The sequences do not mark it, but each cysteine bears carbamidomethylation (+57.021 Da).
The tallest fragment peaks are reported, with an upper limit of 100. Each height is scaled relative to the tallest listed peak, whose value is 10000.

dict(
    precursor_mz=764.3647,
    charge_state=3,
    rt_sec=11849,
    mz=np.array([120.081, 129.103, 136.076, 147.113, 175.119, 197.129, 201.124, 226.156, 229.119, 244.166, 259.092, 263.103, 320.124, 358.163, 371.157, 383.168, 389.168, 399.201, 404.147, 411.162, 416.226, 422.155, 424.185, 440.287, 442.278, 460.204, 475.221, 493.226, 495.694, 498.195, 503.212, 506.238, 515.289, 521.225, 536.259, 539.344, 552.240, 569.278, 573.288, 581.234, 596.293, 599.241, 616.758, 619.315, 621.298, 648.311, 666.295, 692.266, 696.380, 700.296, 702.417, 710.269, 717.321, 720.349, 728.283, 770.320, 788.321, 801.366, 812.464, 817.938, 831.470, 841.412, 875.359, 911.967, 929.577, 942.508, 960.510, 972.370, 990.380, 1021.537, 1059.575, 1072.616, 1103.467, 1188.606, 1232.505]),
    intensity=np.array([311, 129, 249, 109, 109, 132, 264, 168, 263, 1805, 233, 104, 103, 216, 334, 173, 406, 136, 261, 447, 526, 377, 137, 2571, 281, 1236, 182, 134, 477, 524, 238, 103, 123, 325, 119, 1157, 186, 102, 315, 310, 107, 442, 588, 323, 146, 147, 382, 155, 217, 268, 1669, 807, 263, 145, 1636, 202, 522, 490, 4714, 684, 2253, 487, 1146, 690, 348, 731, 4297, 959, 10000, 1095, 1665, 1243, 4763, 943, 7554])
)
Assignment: SDAHSTEFDLEVEEYVPVPK
Estimated confidence: confident, 99%
Mods: none
Formula: C102H151N23O37
Theoretical neutral mass: 2290.0641 Da
Precursor error: +3.6 ppm
Cleavages seen: 14 of 19
From protein: RuvB-like helicase (BN1205_070360, B6KS88)
Species: Toxoplasma gondii
Neutral mass: 2290.072 Da
Assigned peaks: {"990.380": "b9", "1232.505": "b11", "1103.467": "b10", "960.510": "y8", "440.287": "y4", "831.470": "y7", "244.166": "y2", "702.417": "y6", "1059.575": "y9", "728.283": "b7", "875.359": "b8", "972.370": "b9-H2O", "1188.606": "y10", "710.269": "b7-H2O", "942.508": "y8-H2O", "616.758": "b11++", "416.226": "y7++", "498.195": "b5", "495.694": "b9++", "411.162": "b4", "599.241": "b6", "666.295": "b12++", "422.155": "int. EEY", "521.225": "int. VEEY", "120.081": "imm(F)", "581.234": "b6-H2O", "700.296": "a7", "201.124": "int. DL-CO", "229.119": "int. DL", "404.147": "int. EEY-H2O", "136.076": "imm(Y)", "259.092": "int. EE", "358.163": "int. DLE", "552.240": "b10++", "383.168": "a4", "226.156": "y2-H2O", "197.129": "int. VP", "129.103": "y1-H2O", "147.113": "y1", "263.103": "int. FD"}

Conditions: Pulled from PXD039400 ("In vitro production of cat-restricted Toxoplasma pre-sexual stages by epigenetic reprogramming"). The study's record names Homo sapiens and Toxoplasma gondii RH. The sample: strain: RH AP2XII-1 mAID / AP2XI-2 mAID; material: infected human foreskin fibroblast cells; genotype: AP2XII-1 and AP2XI-2 conditional double knockdown (auxin-inducible degron); treatment: indole-3-acetic acid (AP2 depletion); time: 48 h; medium: DMEM with 10% fetal bovine serum. Digestion: trypsin. Data acquired on Q Exactive HF.